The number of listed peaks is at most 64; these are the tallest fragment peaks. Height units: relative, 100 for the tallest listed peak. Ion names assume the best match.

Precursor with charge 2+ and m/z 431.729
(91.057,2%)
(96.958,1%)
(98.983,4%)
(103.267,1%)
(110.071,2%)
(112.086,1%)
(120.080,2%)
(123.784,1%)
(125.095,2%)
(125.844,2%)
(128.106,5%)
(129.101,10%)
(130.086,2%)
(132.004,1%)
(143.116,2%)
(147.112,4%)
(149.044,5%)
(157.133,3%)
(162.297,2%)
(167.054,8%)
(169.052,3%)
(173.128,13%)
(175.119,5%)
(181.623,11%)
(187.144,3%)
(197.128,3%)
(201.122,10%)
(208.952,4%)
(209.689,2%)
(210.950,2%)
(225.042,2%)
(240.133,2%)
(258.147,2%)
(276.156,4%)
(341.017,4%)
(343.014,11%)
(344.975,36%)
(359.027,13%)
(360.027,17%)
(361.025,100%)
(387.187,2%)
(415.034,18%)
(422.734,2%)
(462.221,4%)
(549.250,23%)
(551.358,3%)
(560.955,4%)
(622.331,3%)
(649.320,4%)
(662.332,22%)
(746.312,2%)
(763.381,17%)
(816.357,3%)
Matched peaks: y1 147.112 | y2 276.156 | y4 462.221 | y5 549.250 | y6 662.332 | y7 763.381 | b2 201.122 | y1-H2O 129.101 | y1-NH3 130.086 | y2-H2O 258.147 | y3-H2O 387.187 | a2 173.128
First choice: VTISGEEK
P(correct): 0.99
Next best: none close
Elemental formula: C36H63N9O15; Calculated mass: 861.4444 Da; Matched intensity: 28%; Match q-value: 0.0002; Protein: AMP deaminase 2 (AMPD2, Q01433); Residues: 168-175; Protein's organism: Homo sapiens

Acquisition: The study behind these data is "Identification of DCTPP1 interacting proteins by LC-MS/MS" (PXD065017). The sample was taken from Homo sapiens. Sample details: strain: HTR-8/SVneo; material: cell lysate; treatment: anti-HA immunoprecipitation; extract: anti-HA immunoprecipitate, in-gel tryptic digest. Enzyme: trypsin. Instrument = Orbitrap Eclipse. These are deconvoluted peaks, so an ion of higher charge, the precursor included, can appear at its 1+ m/z.